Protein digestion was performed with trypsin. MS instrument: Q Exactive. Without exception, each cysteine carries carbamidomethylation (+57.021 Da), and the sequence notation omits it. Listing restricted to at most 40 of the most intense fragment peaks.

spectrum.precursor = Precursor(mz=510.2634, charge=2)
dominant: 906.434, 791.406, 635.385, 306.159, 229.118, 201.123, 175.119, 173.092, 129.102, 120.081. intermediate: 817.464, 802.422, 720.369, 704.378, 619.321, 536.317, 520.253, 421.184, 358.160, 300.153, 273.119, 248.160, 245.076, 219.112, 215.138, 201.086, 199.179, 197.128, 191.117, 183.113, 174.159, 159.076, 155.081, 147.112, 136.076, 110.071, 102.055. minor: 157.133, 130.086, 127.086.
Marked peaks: y1 175.119, y2 306.159, y3 421.184, y4 520.253, y5 619.321, y6 720.369, y7 791.406, y8 906.434, b2 229.118, b3 300.153, a2 201.123, internal AT-H2O 155.081, internal AT 173.092
Candidates, best first:
* IDATVVDMR, weak
* LDATVVDMR, weak
Mass alone cannot separate the I and L versions.